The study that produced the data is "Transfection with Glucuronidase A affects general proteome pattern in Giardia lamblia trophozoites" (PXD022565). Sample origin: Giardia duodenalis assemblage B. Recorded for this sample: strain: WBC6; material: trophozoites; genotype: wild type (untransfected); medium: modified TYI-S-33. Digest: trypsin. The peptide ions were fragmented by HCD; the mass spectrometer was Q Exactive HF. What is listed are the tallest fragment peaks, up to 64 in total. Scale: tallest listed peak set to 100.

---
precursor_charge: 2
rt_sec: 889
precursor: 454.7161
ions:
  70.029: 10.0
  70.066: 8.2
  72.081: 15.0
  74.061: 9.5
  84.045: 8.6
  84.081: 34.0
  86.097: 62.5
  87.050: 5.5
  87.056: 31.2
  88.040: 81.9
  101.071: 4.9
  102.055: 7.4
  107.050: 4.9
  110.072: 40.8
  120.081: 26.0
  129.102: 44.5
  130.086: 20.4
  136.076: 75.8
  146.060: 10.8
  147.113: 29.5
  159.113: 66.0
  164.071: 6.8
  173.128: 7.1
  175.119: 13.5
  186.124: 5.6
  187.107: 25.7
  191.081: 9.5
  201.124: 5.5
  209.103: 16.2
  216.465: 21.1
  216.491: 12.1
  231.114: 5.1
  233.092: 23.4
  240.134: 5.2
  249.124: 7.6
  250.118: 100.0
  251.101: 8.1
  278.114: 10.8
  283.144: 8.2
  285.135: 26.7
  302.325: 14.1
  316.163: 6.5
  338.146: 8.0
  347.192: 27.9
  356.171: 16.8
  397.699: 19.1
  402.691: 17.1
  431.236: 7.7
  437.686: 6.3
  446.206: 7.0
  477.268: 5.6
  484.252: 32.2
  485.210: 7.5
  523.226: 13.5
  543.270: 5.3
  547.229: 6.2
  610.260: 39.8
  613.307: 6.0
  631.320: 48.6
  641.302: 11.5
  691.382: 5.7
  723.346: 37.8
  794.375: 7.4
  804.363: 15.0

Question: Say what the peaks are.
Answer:
250.118  a2
136.076  Imm-Y
631.320  y5
129.102  y1-H2O
110.072  Imm-H
84.081  Imm-K-NH3
484.252  y4
87.056  a1
147.113  y1
347.192  y3
120.081  Imm-F
130.086  y1-NH3
397.699  y6 2+
356.171  int(FHA)
278.114  b2
84.045  Imm-E-H2O
338.146  int(HAE)
485.210  int(FHAE)
102.055  Imm-E
794.375  y6
446.206  p-NH3 2+
316.163  y5 2+
613.307  y5-H2O

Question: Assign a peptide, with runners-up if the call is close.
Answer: NYFHAEK, very high

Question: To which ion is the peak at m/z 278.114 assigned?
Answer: The peak at m/z 278.114 is assigned to b2, which represents the first 2 residues (NY), charge 1+.